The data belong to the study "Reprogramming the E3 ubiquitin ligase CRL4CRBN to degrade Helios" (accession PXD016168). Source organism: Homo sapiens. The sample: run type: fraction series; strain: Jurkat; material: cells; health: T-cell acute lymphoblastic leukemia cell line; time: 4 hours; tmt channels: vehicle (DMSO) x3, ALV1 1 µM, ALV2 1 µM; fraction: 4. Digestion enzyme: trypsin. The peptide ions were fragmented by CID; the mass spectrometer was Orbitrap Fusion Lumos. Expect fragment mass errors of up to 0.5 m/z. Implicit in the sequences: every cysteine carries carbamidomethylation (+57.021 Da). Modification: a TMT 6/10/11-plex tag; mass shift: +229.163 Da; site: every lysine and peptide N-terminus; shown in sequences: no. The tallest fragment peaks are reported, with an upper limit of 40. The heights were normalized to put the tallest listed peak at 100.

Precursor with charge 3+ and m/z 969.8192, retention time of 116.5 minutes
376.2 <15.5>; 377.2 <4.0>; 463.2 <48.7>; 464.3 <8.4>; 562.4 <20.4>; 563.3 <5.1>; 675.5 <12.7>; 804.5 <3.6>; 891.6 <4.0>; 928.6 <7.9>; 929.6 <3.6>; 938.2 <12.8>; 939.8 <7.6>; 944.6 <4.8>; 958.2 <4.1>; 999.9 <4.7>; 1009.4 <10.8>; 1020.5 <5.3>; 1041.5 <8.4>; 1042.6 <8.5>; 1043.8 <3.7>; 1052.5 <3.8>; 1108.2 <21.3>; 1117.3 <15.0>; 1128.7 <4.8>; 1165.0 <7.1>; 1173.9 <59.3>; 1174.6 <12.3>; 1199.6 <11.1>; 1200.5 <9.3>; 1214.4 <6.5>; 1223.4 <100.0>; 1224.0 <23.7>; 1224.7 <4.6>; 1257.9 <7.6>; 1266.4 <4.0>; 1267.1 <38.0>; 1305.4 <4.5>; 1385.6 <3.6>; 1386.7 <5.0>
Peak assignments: [(376.2, "y1"), (377.2, "y1 iso1"), (463.2, "y2"), (464.3, "y2 iso1"), (562.4, "y3"), (563.3, "y3 iso1"), (675.5, "y4"), (804.5, "y5"), (891.6, "y6"), (928.6, "b8"), (929.6, "b8 iso1"), (944.6, "b17(2+)"), (999.9, "b18-H2O(2+)"), (1009.4, "b18(2+)"), (1020.5, "y7"), (1041.5, "b9"), (1052.5, "b19(2+)"), (1108.2, "b20-H2O(2+)"), (1117.3, "b20(2+)"), (1128.7, "b10"), (1173.9, "b21(2+)"), (1199.6, "b11"), (1200.5, "b11 iso1"), (1223.4, "b22(2+)"), (1267.1, "b23(2+)"), (1385.6, "b13")]
First choice: LSGSGPAELSAGEDEEEESELVSK - 99%
Modifications: only the fixed ones
Share of listed intensity explained: 79%
Bonds covered: 12 of 23
Protein's organism: Homo sapiens
Order taken from the database: L1-E8, G12-E13, D14-E17